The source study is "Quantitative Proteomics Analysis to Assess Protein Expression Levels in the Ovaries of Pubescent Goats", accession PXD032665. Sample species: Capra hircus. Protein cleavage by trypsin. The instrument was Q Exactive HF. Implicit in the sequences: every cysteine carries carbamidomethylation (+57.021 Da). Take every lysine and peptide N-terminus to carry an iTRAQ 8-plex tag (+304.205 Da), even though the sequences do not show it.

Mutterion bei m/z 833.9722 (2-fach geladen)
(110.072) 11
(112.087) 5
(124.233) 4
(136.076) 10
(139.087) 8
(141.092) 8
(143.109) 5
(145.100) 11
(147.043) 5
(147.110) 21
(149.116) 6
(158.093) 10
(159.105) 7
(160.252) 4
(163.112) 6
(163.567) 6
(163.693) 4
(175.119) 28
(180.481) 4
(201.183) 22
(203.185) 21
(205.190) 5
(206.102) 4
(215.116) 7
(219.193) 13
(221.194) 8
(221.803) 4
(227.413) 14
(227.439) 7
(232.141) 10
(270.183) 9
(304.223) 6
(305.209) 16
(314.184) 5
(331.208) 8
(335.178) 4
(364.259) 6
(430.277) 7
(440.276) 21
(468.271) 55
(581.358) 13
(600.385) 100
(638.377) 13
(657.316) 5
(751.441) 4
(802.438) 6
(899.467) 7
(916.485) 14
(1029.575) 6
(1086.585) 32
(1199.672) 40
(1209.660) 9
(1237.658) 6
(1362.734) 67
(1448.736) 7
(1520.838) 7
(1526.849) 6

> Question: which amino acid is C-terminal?
R, that is, arginine.

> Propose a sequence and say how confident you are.
YLGINSDGLVVGR
How sure: near certain
Close rivals: none

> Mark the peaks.
112.087 imm(R-NH3); 136.076 imm(Y); 158.093 y1-NH3; 175.119 y1; 215.116 y2-NH3; 232.141 y2; 270.183 int(GLV); 314.184 y3-NH3; 331.208 y3; 430.277 y4; 440.276 a1; 468.271 b1; 581.358 b2; 600.385 y6; 638.377 b3; 802.438 y8; 899.467 y9-NH3; 916.485 y9; 1029.575 y10; 1086.585 y11; 1199.672 y12; 1237.658 b9

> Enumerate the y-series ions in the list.
y1, y2, y3, y4, y6, y8, y9, y10, y11 and y12.

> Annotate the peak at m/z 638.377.
At m/z 638.377 the ion is b3, which denotes the first 3 residues (YLG), charge 1+.

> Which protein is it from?
Protein FRG1 (A0A8C2SCJ8), residues 116 to 128 (other genes whose proteins hold it: 2).